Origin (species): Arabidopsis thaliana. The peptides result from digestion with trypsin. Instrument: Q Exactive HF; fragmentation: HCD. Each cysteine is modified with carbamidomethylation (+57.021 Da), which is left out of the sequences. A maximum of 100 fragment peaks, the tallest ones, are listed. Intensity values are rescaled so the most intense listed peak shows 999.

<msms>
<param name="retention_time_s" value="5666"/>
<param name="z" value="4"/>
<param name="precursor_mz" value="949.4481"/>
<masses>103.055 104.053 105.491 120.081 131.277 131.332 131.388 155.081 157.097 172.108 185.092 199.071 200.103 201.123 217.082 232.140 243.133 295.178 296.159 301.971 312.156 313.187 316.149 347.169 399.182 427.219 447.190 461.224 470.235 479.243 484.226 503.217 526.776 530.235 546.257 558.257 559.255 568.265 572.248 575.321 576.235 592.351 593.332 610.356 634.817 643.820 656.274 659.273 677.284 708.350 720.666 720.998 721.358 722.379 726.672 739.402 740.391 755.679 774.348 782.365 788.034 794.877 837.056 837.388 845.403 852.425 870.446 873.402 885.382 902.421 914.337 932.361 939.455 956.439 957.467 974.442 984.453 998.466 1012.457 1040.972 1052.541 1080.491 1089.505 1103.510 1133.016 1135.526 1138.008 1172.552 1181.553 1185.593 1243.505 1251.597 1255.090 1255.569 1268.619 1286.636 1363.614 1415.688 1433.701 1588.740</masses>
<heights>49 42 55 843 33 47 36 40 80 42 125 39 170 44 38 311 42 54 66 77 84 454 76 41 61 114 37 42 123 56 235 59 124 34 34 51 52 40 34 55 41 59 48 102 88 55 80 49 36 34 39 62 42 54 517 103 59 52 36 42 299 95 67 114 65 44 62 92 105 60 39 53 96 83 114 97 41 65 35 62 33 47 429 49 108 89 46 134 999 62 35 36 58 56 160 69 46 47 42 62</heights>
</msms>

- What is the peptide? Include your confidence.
  QALPSIEMSLDTFPSPGGYNTPEQVHLTQGDHDGR
Confidence in the match: secure, 99%
Runners-up: none

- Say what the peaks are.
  {"104.053": "M immonium", "120.081": "F immonium", "155.081": "PG internal", "157.097": "PS-CO internal", "172.108": "a2", "185.092": "PS internal", "199.071": "DT-H2O internal", "200.103": "b2", "201.123": "SI internal", "217.082": "DT internal", "232.140": "y2", "243.133": "IE internal", "295.178": "b3-H2O", "296.159": "b3-NH3", "313.187": "b3", "316.149": "SLD internal", "347.169": "y3", "427.219": "PSIE internal", "447.190": "MSLD internal", "484.226": "y4", "558.257": "PSIEM internal", "559.255": "y10-H2O++", "568.265": "y10++", "592.351": "b6-H2O", "593.332": "b6-NH3", "610.356": "b6", "656.274": "y6", "722.379": "b7-NH3", "726.672": "y20+++", "739.402": "b7", "755.679": "y21+++", "788.034": "y22+++", "794.877": "y14++", "837.056": "y23+++", "837.388": "y23+++ isotope", "845.403": "y15++", "852.425": "b8-H2O", "870.446": "b8", "885.382": "y8", "902.421": "y16++", "939.455": "b9-H2O", "957.467": "b9", "998.466": "y9", "1012.457": "y18++", "1040.972": "y19++", "1052.541": "b10-H2O", "1080.491": "y20-H2O++", "1089.505": "y20++", "1133.016": "y21++", "1135.526": "y10", "1172.552": "y22-H2O++", "1181.553": "y22++", "1185.593": "b11", "1255.090": "y23++", "1268.619": "b12-H2O", "1286.636": "b12", "1415.688": "b13-H2O", "1433.701": "b13", "1588.740": "y14"}

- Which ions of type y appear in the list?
  y2, y3, y4, y6, y8, y9, y10, y14, y15, y16, y18, y19, y20, y21, y22 and y23.